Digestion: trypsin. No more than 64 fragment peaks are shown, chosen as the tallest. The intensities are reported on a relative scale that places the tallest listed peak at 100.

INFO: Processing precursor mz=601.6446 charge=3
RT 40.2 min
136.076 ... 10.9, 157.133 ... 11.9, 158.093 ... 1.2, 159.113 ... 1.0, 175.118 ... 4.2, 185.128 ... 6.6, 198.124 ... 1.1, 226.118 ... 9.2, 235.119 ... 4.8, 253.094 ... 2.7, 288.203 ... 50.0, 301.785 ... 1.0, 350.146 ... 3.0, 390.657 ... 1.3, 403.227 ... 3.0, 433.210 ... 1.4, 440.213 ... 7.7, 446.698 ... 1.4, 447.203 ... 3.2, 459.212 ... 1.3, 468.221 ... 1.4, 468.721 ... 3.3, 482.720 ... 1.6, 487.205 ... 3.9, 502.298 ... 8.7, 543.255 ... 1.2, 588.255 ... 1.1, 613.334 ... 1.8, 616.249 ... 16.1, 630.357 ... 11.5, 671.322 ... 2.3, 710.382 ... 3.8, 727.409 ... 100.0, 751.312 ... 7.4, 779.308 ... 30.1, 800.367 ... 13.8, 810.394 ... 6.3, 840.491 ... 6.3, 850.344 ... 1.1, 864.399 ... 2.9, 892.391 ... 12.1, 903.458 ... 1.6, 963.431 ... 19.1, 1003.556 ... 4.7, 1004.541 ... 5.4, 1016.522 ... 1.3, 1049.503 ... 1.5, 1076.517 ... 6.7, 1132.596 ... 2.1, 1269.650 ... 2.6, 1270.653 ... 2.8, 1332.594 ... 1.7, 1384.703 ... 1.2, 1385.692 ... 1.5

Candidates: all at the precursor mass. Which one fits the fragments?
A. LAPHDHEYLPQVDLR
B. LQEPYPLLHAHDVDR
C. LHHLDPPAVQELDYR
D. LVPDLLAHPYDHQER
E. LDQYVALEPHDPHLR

A (LAPHDHEYLPQVDLR).

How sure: 99%
Fragment assignments:
  175.118 y1
  288.203 y2
  403.227 y3
  502.298 y4
  630.357 y5
  727.409 y6
  840.491 y7
  1003.556 y8
  1132.596 y9
  1269.650 y10
  185.128 b2
  671.322 b6
  800.367 b7
  963.431 b8
  1076.517 b9
  158.093 y1-17
  613.334 y5-17
  710.382 y6-17
  157.133 a2
  198.124 int. PQ-28
  226.118 int. PQ
  235.119 int. PH
  253.094 int. HD
  350.146 int. PHD
  440.213 int. PQVD
  487.205 int. PHDH
  543.255 int. HEYL
  616.249 int. PHDHE
  779.308 int. PHDHEY
  136.076 imm Y
  1270.653 y10 isotope